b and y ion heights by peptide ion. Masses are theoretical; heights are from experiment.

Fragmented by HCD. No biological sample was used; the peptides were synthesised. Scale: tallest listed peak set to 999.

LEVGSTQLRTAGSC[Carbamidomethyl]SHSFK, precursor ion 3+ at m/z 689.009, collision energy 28
147.113 33 y1
243.134 527 b2
342.202 44 b3
381.213 22 y3
619.291 11 y11^2+
675.833 44 y12^2+
739.862 33 y13^2+
790.386 66 y14^2+
833.902 121 y15^2+
862.413 692 y16^2+
909.388 22 y8
911.947 999 y17^2+
976.468 132 y18^2+

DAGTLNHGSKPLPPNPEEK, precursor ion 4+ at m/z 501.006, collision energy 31
147.113 80 y1
187.071 440 b2
244.093 40 b3
251.629 90 y4^2+
276.155 190 y2
345.140 20 b4
357.177 60 y6^2+
405.198 30 y3
405.703 999 y7^2+
430.226 10 b13^3+
477.253 30 y13^3+
502.251 460 y4
510.772 20 y9^2+
515.267 30 y14^3+
539.767 10 b11^2+
552.962 30 y15^3+
586.644 50 y16^3+
596.309 20 b12^2+
605.651 330 y17^3+
616.294 100 y5
629.330 40 y18^3+
646.846 50 y12^2+
713.346 529 y6
715.375 90 y13^2+
750.384 10 b15^2+
772.397 50 y14^2+
810.399 959 y7
828.939 30 y15^2+
923.483 30 y8
1020.536 80 y9

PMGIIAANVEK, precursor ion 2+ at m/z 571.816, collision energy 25
147.113 40 y1
229.101 340 b2
276.155 40 y2
286.122 230 b3
375.224 20 y3
399.206 350 b4
489.267 40 y4
512.290 130 b5
523.289 30 y10^2+
560.304 110 y5
583.327 60 b6
631.341 340 y6
654.364 30 b7
744.425 659 y7
768.407 40 b8
857.509 80 y8
867.476 30 b9
914.531 999 y9
996.518 30 b10
1045.571 300 y10

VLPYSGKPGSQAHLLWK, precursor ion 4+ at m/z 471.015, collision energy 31
147.113 340 y1
213.160 549 b2
333.192 509 y2
348.713 80 y5^2+
379.545 300 y10^3+
384.232 20 y6^2+
446.276 240 y3
448.261 20 y7^2+
470.261 220 y13^3+
491.777 50 y8^2+
520.288 120 y9^2+
524.616 360 y14^3+
556.967 999 y15^3+
559.360 180 y4
568.814 909 y10^2+
594.661 10 y16^3+
632.862 80 y11^2+
661.372 150 y12^2+
696.419 160 y5
704.888 959 y13^2+
767.456 120 y6
786.420 609 y14^2+
834.946 20 y15^2+
895.515 30 y7
982.547 30 y8
1039.568 80 y9
1136.621 609 y10

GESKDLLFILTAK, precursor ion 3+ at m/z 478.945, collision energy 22
147.113 30 y1
187.071 90 b2
216.644 20 y4^2+
218.150 40 y2
273.186 150 y5^2+
315.658 30 b6^2+
319.198 200 y3
346.721 460 y6^2+
372.200 100 b7^2+
402.198 20 b4
403.263 40 y7^2+
432.282 699 y4
445.735 100 b8^2+
502.277 60 b9^2+
517.225 30 b5
545.366 719 y5
581.366 10 y10^2+
624.882 310 y11^2+
630.309 659 b6
692.434 999 y6
743.393 689 b7
805.518 30 y7
890.462 370 b8
1003.546 50 b9
1033.629 10 y9

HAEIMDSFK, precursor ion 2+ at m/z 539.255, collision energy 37
147.113 599 y1
209.103 999 b2
294.181 260 y2
338.146 390 b3
381.213 440 y3
451.230 360 b4
496.240 200 y4
582.270 140 b5
627.281 190 y5
697.297 280 b6
740.365 130 y6
784.329 150 b7
869.407 210 y7
931.398 20 b8
940.444 310 y8

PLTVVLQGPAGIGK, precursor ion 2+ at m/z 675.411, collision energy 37
147.113 70 y1
204.134 380 y2
211.144 819 b2
312.192 829 b3
317.218 120 y3
374.240 350 y4
411.260 380 b4
445.277 30 y5
510.329 180 b5
542.330 450 y6
599.351 999 y7
727.410 170 y8
808.493 20 b8
840.494 490 y9
939.562 410 y10
1038.631 170 y11
1139.678 270 y12
1252.762 40 y13

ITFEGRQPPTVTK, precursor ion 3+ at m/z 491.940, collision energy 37
147.113 769 y1
215.139 270 b2
248.160 999 y2
347.229 140 y3
492.285 230 y9^2+
545.329 160 y5
548.271 50 b5
556.807 220 y10^2+
630.341 549 y11^2+
642.382 310 y6
680.865 519 y12^2+
983.563 50 y9
1112.606 190 y10

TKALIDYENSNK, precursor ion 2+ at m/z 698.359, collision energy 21
147.113 60 y1
230.150 789 b2
261.156 30 y2
301.187 220 b3
348.188 60 y3
414.271 380 b4
462.231 120 y4
527.355 450 b5
591.273 100 y5
642.382 350 b6
647.836 110 y11^2+
754.337 350 y6
805.445 60 b7
869.364 719 y7
934.488 100 b8
982.448 549 y8
1048.531 20 b9
1095.532 360 y9
1166.569 999 y10
1249.606 50 b11

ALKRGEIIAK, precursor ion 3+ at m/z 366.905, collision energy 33
147.113 999 y1
185.128 190 b2
218.150 929 y2
328.198 140 b6^2+
331.234 170 y3
384.740 230 b7^2+
393.745 110 y7^2+
444.318 50 y4
457.793 779 y8^2+
469.325 30 b4
514.335 310 y9^2+
655.389 749 b6
768.473 949 b7
786.483 120 y7
881.557 220 b8

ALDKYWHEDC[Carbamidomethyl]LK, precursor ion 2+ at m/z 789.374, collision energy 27
147.113 270 y1
185.128 160 b2
420.228 360 y3
428.250 190 b4
522.251 390 b8^2+
535.254 350 y4
591.314 519 b5
639.800 729 y9^2+
664.297 350 y5
697.314 659 y10^2+
716.322 210 b11^2+
801.356 709 y6
914.452 240 b7
987.435 989 y7
1150.499 999 y8
1158.521 250 b9

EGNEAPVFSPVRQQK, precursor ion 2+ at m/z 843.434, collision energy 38
147.113 40 y1
187.071 60 b2
301.114 200 b3
430.157 70 b4
501.194 20 b5
559.331 70 y4
593.341 60 y10^2+
755.452 270 y6
842.484 300 y7
989.553 330 y8
1088.621 120 y9
1185.674 999 y10
1256.711 120 y11

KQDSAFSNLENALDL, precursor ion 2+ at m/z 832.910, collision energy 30
132.102 40 y1
247.129 380 y2
360.213 60 y3
372.188 70 b3
439.704 50 b8^2+
496.246 80 b9^2+
530.257 140 b5
560.767 100 b10^2+
617.789 160 b11^2+
653.307 999 b12^2+
677.325 290 b6
764.357 90 b7
878.400 210 b8
991.484 280 b9
1120.527 290 b10
1234.570 140 b11
1305.607 280 b12
1418.691 70 b13

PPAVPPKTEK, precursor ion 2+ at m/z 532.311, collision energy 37
147.113 110 y1
195.113 70 b2
266.150 130 b3
276.155 30 y2
350.205 70 y6^2+
365.218 160 b4
377.203 90 y3
483.785 110 y9^2+
602.351 130 y5
699.404 999 y6
798.472 90 y7
869.509 80 y8
966.562 150 y9